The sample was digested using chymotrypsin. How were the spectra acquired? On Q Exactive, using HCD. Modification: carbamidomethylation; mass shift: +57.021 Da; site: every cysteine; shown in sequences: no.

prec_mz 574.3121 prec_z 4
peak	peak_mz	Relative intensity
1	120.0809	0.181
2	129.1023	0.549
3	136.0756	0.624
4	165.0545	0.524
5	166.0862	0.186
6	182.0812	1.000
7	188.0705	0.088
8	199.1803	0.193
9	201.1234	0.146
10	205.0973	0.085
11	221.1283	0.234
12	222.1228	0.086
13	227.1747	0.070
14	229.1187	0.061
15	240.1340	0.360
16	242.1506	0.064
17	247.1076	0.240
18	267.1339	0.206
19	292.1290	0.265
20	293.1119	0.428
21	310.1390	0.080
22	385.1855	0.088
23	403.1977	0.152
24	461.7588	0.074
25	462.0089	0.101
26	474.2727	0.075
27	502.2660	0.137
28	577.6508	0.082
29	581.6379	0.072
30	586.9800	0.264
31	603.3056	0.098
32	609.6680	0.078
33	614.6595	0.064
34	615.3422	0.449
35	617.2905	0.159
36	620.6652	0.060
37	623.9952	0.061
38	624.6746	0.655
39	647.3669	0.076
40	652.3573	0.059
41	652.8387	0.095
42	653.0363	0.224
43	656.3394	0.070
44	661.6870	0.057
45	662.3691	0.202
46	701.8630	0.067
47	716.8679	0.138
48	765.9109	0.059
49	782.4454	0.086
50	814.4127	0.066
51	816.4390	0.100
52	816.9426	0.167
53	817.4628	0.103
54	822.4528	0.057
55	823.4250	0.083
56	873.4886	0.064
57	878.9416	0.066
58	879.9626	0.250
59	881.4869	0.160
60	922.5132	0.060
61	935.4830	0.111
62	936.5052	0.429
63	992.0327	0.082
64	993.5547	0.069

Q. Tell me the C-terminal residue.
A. Y = tyrosine.

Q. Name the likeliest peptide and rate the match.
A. [-17.0265]-QKYVDEASKKEIKDILIQY
Confidence in the match: 99%

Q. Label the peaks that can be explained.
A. 182.0812 = y1 | 310.1390 = y2 | 240.1340 = b2 | 403.1977 = b3 | 502.2660 = b4 | 617.2905 = b5 | 701.8630 = b12++ | 765.9109 = b13++ | 823.4250 = b14++ | 879.9626 = b15++ | 586.9800 = b15+++ | 936.5052 = b16++ | 624.6746 = b16+++ | 662.3691 = b17+++ | 292.1290 = y2-H2O | 293.1119 = y2-NH3 | 222.1228 = b2-H2O | 385.1855 = b3-H2O | 814.4127 = b14-H2O++ | 474.2727 = a4 | 199.1803 = int(IL-CO) | 201.1234 = int(DI-CO) | 227.1747 = int(IL) | 229.1187 = int(DI) | 242.1506 = int(IQ) | 136.0756 = imm Y

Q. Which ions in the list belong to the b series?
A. b2, b3, b4, b5, b12, b13, b14, b15, b16 and b17.